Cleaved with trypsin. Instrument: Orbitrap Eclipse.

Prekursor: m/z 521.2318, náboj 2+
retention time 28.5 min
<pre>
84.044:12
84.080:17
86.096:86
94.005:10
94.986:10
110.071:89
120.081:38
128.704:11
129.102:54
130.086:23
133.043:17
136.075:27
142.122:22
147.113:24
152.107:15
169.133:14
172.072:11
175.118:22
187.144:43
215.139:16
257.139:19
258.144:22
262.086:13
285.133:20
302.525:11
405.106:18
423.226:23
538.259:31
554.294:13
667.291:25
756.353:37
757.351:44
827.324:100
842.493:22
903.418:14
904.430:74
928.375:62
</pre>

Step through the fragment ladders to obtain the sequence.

At charge 2+, a precursor m/z of 521.2318 gives a neutral mass of 1040.449 Da.

The y series is read from the C-terminus and starts from water plus a proton (19.018):
y1 147.113: +128.095 = K
y3 423.226: +276.113 = a gap that could be E + F
y4 538.259: +115.033 = D
y5 667.291: +129.032 = E
y6 827.324: +160.033 = C(+57.02)
y7 928.375: +101.051 = T
From: last y ion; to: whole peptide (MH+); difference: 113.08 = L/I

So far the sequence reads LTC[+57.0215]ED[276.113]K, with masses in place of the unread parts. L = Leu or Ile.

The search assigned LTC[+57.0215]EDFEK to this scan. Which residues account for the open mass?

FE weighs 276.111, for the gap of 276.113.
Whole peptide: calculated 1040.448 Da, measured 1040.449.

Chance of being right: 99%
Matched peaks:
84.044 imm. E-H2O
84.080 imm. K-NH3
86.096 imm. L/I
120.081 imm. F
129.102 y1-H2O
130.086 y1-NH3
133.043 imm. C(cam)
147.113 y1
187.144 a2
215.139 b2
258.144 y2-H2O
262.086 int TC[+57.0215]
405.106 int C[+57.0215]ED
423.226 y3
538.259 y4
667.291 y5
827.324 y6
928.375 y7